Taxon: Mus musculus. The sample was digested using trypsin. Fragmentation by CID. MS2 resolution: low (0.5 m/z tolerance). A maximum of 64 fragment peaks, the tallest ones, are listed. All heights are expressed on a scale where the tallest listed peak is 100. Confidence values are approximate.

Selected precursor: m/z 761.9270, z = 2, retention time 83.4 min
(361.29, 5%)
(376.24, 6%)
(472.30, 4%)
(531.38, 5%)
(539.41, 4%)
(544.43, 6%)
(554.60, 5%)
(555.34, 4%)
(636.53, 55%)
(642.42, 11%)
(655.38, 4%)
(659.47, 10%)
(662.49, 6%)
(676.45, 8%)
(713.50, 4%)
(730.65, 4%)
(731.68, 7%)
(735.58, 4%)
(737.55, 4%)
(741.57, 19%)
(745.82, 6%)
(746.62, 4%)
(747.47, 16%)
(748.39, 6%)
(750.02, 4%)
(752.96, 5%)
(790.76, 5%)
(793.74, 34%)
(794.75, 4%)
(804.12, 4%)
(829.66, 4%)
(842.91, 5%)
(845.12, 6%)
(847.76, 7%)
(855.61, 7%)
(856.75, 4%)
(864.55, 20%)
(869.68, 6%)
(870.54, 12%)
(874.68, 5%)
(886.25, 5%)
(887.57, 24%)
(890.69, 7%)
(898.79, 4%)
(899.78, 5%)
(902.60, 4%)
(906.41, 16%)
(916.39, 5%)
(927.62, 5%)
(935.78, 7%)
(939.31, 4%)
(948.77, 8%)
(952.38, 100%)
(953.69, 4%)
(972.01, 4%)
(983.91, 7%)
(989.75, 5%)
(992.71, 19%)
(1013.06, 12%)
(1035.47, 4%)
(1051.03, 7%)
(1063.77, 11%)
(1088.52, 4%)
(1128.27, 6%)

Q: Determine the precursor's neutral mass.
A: 1521.839 Da. Working: subtract the proton mass 1.00728 from the m/z, then multiply by 2.

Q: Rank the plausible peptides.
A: VNFVAGAVEPYK(+229.16) [99%]

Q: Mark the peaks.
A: b3 at 361.29, b5 at 531.38, y2 at 539.41, y3 at 636.53, b7-NH3 at 642.42, b7 at 659.47, b8-NH3 at 741.57, y4-H2O at 747.47, y4-H2O isotope at 748.39, y5 at 864.55, b9-NH3 at 870.54, b9 at 887.57, y7 at 992.71, y8 at 1063.77

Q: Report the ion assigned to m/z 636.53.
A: The ion y3 gives the peak at m/z 636.53; it corresponds to the last 3 residues (PYK), charge 1+.

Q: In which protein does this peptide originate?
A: V-type proton ATPase subunit a (Tcirg1, Q91W06), residues 168 to 179.